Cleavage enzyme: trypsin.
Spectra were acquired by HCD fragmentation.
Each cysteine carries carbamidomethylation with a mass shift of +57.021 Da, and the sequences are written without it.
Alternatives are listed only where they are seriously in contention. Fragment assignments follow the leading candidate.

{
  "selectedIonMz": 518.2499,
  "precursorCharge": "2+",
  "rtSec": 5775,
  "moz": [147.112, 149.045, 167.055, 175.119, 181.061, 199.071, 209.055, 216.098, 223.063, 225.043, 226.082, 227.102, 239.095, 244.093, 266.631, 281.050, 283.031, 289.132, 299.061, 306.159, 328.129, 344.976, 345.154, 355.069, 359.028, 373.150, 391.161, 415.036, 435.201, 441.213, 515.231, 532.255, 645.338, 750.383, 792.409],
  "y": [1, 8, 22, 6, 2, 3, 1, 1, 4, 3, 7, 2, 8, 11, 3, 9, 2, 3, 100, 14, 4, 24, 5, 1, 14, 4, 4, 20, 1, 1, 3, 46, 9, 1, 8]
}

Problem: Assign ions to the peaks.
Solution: 175.119 (y1); 306.159 (y2); 435.201 (y3); 532.255 (y4); 266.631 (y4^2); 645.338 (y5); 792.409 (y6); 244.093 (b2); 391.161 (b3); 289.132 (y2-NH3); 515.231 (y4-NH3); 226.082 (b2-H2O); 373.150 (b3-H2O); 216.098 (a2)

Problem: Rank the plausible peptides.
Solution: ENFLPEMR - 99%